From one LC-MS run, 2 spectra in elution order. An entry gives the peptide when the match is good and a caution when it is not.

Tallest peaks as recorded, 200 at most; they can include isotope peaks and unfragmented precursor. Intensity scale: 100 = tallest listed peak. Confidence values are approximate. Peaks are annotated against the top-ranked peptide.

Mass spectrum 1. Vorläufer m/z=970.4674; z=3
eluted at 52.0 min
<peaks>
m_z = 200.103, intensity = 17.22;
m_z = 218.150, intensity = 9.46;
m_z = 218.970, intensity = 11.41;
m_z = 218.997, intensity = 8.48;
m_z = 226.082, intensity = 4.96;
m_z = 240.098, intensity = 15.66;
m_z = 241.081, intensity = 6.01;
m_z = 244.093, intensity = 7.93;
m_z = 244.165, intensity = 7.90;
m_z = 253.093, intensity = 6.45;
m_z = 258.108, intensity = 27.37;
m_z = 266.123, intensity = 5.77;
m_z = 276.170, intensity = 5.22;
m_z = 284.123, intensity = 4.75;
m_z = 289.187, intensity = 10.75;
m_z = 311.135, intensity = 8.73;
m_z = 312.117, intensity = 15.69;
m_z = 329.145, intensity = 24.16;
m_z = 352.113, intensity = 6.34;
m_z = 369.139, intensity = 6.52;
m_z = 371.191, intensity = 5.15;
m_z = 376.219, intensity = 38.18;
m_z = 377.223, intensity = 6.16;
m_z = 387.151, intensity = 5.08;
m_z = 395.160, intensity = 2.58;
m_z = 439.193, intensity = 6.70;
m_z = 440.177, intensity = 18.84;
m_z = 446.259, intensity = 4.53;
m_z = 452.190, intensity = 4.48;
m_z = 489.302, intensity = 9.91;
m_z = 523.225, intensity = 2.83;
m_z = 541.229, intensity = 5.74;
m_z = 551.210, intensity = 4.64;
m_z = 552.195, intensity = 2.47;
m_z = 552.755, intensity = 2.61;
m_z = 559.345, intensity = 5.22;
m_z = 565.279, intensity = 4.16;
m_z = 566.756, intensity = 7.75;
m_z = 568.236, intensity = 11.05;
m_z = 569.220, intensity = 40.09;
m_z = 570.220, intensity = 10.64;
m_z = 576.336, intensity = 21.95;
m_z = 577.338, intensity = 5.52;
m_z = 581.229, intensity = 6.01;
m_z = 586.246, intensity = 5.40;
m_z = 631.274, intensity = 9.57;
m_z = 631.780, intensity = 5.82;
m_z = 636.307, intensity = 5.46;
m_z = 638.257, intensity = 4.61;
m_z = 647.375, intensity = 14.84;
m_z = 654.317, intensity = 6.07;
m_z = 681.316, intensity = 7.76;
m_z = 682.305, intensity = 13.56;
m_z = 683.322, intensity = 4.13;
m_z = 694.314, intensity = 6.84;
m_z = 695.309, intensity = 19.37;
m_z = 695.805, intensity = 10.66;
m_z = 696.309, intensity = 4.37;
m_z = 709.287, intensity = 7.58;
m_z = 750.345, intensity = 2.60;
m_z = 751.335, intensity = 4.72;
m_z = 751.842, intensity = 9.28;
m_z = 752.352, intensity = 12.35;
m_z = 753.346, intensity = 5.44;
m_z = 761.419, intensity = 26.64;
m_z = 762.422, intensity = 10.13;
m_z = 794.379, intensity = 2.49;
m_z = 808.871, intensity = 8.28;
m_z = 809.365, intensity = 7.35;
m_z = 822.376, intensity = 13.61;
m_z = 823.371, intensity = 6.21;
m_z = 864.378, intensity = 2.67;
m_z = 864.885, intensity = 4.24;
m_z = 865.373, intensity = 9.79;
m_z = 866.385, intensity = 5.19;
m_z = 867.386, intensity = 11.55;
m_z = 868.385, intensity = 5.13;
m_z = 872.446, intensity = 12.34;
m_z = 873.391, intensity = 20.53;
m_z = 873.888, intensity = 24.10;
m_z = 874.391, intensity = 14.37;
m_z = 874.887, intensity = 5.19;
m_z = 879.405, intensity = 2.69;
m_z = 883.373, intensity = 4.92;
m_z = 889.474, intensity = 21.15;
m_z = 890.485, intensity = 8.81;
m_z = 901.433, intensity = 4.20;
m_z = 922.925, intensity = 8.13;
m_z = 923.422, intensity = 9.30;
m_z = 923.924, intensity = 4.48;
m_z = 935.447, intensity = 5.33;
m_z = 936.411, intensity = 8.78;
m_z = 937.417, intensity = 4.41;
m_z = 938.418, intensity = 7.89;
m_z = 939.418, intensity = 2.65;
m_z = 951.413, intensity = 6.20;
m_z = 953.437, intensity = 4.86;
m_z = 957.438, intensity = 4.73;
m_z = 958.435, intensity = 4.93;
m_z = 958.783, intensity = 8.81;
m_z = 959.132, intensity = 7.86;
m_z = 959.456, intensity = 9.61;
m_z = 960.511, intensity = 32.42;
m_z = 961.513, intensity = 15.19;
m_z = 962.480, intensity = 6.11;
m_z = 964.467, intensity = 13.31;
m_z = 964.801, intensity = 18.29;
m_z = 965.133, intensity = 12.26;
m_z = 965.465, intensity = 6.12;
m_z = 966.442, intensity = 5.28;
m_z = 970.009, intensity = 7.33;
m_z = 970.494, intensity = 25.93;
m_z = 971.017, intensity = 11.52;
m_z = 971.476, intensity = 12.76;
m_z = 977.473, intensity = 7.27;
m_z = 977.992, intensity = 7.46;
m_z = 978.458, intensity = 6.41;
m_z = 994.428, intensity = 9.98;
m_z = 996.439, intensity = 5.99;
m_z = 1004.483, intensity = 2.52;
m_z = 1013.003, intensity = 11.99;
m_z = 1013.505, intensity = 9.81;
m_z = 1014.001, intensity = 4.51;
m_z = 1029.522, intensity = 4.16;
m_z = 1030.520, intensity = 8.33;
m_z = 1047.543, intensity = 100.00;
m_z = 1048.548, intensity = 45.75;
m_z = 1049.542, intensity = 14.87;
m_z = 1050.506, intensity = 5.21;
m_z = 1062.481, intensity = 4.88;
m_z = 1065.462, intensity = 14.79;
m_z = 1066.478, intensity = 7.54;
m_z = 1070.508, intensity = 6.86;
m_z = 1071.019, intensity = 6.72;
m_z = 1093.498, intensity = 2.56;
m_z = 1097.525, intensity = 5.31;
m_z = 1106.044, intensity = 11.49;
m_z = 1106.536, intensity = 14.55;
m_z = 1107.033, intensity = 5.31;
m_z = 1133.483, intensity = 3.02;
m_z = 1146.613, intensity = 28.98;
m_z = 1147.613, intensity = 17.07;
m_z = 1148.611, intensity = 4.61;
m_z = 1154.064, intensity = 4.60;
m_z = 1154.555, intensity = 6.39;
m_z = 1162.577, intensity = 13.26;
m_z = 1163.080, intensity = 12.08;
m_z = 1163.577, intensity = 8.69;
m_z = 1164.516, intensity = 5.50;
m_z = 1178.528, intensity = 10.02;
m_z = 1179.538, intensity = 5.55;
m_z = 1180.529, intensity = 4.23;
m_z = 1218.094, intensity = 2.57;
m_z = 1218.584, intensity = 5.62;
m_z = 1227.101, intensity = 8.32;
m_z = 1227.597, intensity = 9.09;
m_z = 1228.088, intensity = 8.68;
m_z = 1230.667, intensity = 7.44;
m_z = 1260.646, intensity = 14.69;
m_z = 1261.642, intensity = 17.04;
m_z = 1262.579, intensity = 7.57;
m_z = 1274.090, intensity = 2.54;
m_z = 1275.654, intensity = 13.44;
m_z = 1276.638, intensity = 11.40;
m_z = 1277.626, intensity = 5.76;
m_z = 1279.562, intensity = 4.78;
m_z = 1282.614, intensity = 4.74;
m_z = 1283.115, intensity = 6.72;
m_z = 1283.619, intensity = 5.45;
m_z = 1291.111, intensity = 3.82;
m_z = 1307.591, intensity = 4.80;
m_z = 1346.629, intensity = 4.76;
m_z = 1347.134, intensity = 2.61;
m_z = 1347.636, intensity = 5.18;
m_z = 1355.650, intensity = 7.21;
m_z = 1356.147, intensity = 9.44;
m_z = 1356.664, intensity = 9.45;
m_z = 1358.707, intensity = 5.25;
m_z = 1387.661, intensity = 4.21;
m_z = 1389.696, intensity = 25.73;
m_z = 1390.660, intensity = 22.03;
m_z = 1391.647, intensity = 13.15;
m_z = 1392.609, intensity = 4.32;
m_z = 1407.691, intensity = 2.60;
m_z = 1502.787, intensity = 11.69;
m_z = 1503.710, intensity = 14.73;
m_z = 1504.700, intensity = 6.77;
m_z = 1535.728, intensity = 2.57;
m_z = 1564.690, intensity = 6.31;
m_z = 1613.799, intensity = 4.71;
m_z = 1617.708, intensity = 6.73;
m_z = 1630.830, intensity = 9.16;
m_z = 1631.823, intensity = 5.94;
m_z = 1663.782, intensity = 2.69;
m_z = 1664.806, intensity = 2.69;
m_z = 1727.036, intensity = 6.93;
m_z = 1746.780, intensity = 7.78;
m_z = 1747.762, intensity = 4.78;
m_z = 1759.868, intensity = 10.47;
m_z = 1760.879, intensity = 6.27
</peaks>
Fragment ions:
* 218.15 = y2
* 289.19 = y3
* 376.22 = y4
* 489.30 = y5
* 576.34 = y6
* 647.38 = y7
* 761.42 = y8
* 889.47 = y9
* 960.51 = y10
* 1047.54 = y11
* 1146.61 = y12
* 1275.65 = y13
* 1389.70 = y14
* 1502.79 = y15
* 1630.83 = y16
* 1759.87 = y17
* 977.47 = y18^2+
* 1013.00 = y19^2+
* 1070.51 = y20^2+
* 1106.04 = y21^2+
* 1162.58 = y22^2+
* 1227.10 = y23^2+
* 1355.65 = y25^2+
* 200.10 = b2
* 329.15 = b3
* 586.25 = b5
* 1279.56 = b11
* 1346.63 = b25^2+
* 872.45 = y9-NH3
* 1029.52 = y11-H2O
* 1030.52 = y11-NH3
* 1613.80 = y16-NH3
* 1004.48 = y19-NH3^2+
* 1097.53 = y21-NH3^2+
* 1154.06 = y22-NH3^2+
* 1218.09 = y23-H2O^2+
* 1218.58 = y23-NH3^2+
* 1282.61 = y24-NH3^2+
* 311.14 = b3-H2O
* 312.12 = b3-NH3
* 439.19 = b4-H2O
* 440.18 = b4-NH3
* 568.24 = b5-H2O
* 569.22 = b5-NH3
* 681.32 = b6-H2O
* 682.31 = b6-NH3
* 752.35 = b7-H2O
* 867.39 = b8-H2O
* 938.42 = b9-H2O
* 1133.48 = b10-NH3
* 566.76 = b10-H2O^2+
* 631.27 = b11-H2O^2+
* 695.31 = b12-H2O^2+
* 751.84 = b13-H2O^2+
* 1617.71 = b14-NH3
* 808.87 = b14-H2O^2+
* 873.39 = b15-H2O^2+
* 873.89 = b15-NH3^2+
* 922.93 = b16-H2O^2+
* 966.44 = b17-H2O^2+
* 964.47 = parent-H2O^3+
* 226.08 = internal NE-H2O
* 240.10 = internal EQ-H2O
* 244.09 = internal NE
* 258.11 = internal EQ
* 266.12 = internal AH[Carbamidomethyl]
* 369.14 = internal EQE-H2O
* 371.19 = internal QEL
* 387.15 = internal EQE
* 452.19 = internal H[Carbamidomethyl]EQ
* 523.23 = internal AH[Carbamidomethyl]EQ
* 377.22 = y4 13C
* 570.22 = b5-NH3 13C
* 577.34 = y6 13C
* 631.78 = b11-H2O^2+ 13C
* 695.81 = b12-H2O^2+ 13C
* 696.31 = b12-H2O^2+ 13C2
* 762.42 = y8 13C
* 809.37 = b14-H2O^2+ 13C
* 868.39 = b8-H2O 13C
* 874.39 = b15-NH3^2+ 13C
* 874.89 = b15-NH3^2+ 13C2
* 890.49 = y9 13C
* 923.42 = b16-H2O^2+ 13C
* 923.92 = b16-H2O^2+ 13C2
* 939.42 = b9-H2O 13C
* 961.51 = y10 13C
* 964.80 = parent-H2O^3+ 13C
* 965.13 = parent-H2O^3+ 13C2
* 965.47 = parent-H2O^3+ 13C3
* 1013.51 = y19^2+ 13C
* 1014.00 = y19^2+ 13C2
* 1048.55 = y11 13C
* 1049.54 = y11 13C2
* 1106.54 = y21^2+ 13C
* 1107.03 = y21^2+ 13C2
* 1147.61 = y12 13C
* 1148.61 = y12 13C2
* 1163.08 = y22^2+ 13C
* 1163.58 = y22^2+ 13C2
* 1227.60 = y23^2+ 13C
* 1228.09 = y23^2+ 13C2
* 1283.12 = y24-NH3^2+ 13C
* 1283.62 = y24-NH3^2+ 13C2
* 1347.13 = b25^2+ 13C
* 1347.64 = b25^2+ 13C2
* 1356.15 = y25^2+ 13C
* 1631.82 = y16 13C
* 1760.88 = y17 13C
Peptide matches:
* QAEQELADAH[Carbamidomethyl]EQLNEVSAQNASISAAK (prob. 0.60)
* QAEQELADAHE[Carbamidomethyl]QLNEVSAQNASISAAK (prob. 0.10)
* none of these (prob. 0.30)
Precursor neutral mass: 2908.380 Da

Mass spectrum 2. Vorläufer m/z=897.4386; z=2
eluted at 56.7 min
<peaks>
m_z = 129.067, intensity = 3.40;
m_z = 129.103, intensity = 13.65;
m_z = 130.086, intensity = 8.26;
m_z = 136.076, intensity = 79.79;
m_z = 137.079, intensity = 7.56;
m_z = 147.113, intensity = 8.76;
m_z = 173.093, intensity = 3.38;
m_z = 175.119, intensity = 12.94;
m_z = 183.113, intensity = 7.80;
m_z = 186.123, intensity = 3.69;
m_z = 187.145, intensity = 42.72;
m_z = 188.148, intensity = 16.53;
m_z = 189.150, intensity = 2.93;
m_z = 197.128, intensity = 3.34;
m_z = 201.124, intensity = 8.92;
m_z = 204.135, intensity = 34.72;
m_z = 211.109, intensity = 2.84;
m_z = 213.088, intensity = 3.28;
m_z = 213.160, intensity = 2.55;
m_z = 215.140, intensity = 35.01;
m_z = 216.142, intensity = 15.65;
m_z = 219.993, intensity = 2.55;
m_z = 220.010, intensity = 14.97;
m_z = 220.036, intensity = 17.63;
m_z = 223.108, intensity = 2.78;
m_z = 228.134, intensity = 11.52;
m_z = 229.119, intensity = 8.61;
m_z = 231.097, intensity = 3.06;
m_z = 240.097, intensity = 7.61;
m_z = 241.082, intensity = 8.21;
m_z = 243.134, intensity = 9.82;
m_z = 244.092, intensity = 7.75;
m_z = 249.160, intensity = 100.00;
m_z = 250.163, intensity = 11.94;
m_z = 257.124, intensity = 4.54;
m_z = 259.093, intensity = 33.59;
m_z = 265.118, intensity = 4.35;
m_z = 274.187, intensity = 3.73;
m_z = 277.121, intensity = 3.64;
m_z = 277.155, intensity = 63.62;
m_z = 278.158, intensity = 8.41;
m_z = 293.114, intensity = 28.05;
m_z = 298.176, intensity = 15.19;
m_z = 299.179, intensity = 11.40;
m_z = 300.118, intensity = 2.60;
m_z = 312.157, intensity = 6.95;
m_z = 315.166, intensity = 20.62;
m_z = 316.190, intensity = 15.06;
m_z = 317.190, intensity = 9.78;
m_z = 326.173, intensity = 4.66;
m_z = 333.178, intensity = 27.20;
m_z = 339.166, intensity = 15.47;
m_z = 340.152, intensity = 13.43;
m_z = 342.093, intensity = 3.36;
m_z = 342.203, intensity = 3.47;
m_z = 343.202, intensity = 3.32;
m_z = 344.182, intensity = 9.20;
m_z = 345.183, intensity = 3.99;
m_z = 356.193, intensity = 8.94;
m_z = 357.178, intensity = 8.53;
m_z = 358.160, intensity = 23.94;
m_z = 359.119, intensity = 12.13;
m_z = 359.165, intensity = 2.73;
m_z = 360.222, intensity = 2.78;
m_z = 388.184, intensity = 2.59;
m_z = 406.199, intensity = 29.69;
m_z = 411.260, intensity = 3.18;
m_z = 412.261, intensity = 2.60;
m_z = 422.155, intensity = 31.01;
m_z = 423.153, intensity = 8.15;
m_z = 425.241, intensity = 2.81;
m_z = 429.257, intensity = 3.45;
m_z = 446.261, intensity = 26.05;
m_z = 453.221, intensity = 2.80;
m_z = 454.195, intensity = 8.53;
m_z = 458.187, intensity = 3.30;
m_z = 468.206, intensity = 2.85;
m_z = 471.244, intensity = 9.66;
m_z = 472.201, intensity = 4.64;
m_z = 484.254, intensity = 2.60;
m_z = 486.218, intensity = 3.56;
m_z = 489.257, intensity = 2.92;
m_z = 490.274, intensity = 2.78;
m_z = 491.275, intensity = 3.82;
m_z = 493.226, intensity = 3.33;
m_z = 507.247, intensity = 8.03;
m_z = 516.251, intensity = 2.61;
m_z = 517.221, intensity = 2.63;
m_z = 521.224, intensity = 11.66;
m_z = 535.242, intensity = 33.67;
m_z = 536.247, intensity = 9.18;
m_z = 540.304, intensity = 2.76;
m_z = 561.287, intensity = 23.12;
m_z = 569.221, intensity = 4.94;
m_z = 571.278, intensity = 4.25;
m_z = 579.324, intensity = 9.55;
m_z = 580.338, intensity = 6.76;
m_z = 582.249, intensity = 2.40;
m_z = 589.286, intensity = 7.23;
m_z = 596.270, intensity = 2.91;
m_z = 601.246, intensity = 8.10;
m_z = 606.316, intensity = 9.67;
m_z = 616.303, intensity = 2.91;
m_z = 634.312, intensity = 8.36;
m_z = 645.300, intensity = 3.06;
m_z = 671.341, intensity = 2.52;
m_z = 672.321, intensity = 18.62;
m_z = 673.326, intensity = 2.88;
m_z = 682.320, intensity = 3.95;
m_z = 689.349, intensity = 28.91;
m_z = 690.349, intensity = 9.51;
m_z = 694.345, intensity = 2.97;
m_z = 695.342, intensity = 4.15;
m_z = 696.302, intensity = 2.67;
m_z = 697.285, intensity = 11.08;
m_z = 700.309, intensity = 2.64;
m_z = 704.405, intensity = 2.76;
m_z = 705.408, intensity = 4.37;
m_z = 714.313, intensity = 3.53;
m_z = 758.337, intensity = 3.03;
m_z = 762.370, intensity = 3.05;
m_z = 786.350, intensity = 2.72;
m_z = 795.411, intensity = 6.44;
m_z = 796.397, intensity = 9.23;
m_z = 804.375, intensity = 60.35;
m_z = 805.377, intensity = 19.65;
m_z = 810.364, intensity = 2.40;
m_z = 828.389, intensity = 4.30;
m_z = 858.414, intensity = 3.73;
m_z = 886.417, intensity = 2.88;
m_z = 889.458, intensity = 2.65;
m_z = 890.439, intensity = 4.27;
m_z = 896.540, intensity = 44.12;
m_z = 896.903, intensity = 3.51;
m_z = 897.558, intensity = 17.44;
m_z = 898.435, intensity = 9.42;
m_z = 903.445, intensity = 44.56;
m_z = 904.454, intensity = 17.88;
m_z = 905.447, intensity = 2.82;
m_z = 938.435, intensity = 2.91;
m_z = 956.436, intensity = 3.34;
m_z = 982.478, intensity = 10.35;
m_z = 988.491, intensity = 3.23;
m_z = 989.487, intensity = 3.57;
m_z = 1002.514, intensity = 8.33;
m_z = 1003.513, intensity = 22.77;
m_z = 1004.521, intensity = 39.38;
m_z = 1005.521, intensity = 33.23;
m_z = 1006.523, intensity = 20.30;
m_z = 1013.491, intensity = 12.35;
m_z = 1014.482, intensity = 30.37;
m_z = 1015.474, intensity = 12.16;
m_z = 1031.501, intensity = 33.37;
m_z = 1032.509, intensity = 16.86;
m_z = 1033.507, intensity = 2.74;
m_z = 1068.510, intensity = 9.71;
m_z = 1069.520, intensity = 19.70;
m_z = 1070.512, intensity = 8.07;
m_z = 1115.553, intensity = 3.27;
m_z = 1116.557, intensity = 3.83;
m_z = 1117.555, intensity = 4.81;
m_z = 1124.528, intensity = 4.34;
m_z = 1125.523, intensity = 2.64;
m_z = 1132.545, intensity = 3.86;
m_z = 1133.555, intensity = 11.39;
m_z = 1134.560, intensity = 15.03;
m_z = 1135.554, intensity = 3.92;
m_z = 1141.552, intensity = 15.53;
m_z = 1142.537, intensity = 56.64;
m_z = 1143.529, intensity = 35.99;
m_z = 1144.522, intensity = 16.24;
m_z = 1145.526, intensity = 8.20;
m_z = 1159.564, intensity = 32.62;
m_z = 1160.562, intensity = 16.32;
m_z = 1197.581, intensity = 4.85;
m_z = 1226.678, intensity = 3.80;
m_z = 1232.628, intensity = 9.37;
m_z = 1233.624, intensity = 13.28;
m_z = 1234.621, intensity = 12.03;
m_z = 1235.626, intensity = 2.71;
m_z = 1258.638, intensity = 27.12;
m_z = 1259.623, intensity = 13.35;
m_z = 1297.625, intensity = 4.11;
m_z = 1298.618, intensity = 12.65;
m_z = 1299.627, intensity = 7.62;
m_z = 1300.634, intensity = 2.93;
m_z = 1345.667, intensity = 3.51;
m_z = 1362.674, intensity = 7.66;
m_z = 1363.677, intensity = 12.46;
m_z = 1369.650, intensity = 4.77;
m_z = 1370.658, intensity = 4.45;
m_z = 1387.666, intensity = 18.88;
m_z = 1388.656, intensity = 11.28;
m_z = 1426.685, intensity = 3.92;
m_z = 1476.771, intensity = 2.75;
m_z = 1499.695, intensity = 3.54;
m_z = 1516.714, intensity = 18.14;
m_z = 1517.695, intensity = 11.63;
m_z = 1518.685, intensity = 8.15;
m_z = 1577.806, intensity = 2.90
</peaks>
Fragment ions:
* 147.11 = y1
* 204.14 = y2
* 333.18 = y3
* 446.26 = y4
* 561.29 = y5
* 689.35 = y6
* 804.38 = y7
* 903.45 = y8
* 1031.50 = y9
* 516.25 = y9^2+
* 1159.56 = y10
* 1258.64 = y11
* 1387.67 = y12
* 694.35 = y12^2+
* 1516.71 = y13
* 277.16 = b2
* 406.20 = b3
* 535.24 = b4
* 634.31 = b5
* 762.37 = b6
* 890.44 = b7
* 989.49 = b8
* 129.10 = y1-H2O
* 130.09 = y1-NH3
* 186.12 = y2-H2O
* 315.17 = y3-H2O
* 671.34 = y6-H2O
* 672.32 = y6-NH3
* 886.42 = y8-NH3
* 1013.49 = y9-H2O
* 1014.48 = y9-NH3
* 507.25 = y9-H2O^2+
* 1141.55 = y10-H2O
* 1142.54 = y10-NH3
* 571.28 = y10-H2O^2+
* 1369.65 = y12-H2O
* 1499.70 = y13-NH3
* 388.18 = b3-H2O
* 616.30 = b5-H2O
* 249.16 = a2
* 606.32 = a5
* 201.12 = internal EV-CO
* 211.11 = internal EV-H2O
* 215.14 = internal LE-CO
* 228.13 = internal VQ
* 229.12 = internal EV
* 231.10 = internal EE-CO
* 241.08 = internal EE-H2O
* 243.13 = internal LE
* 244.09 = internal DQ
* 257.12 = internal QQ
* 259.09 = internal EE
* 265.12 = internal YE-CO
* 293.11 = internal YE
* 339.17 = internal EVQ-H2O
* 340.15 = internal EEV-H2O
* 356.19 = internal VQQ
* 357.18 = internal EVQ
* 358.16 = internal EEV
* 359.12 = internal DQD
* 422.16 = internal YEE
* 458.19 = internal VDQD
* 486.22 = internal EEVQ
* 521.22 = internal YEEV
* 136.08 = immonium Y
* 137.08 = immonium Y 13C
* 250.16 = a2 13C
* 278.16 = b2 13C
* 359.17 = internal EEV 13C
* 536.25 = b4 13C
* 673.33 = y6-NH3 13C
* 690.35 = y6 13C
* 805.38 = y7 13C
* 904.45 = y8 13C
* 1032.51 = y9 13C
* 1033.51 = y9 13C2
* 1160.56 = y10 13C
* 1370.66 = y12-H2O 13C
Peptide matches:
* LYEEVQQVDQDLEGK isolated at M+1 (prob. 0.99)
Formula: C77H121N19O30
Share of listed intensity explained: 58%
Precursor neutral mass: 1792.863 Da (M+1 peak)

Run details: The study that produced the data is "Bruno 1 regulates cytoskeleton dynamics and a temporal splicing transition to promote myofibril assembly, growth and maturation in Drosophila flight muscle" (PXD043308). Taxon: Drosophila melanogaster. Recorded for this sample: material: flight muscle. The digesting enzyme was trypsin. The instrument in this experiment was Q Exactive HF; ions were fragmented by HCD.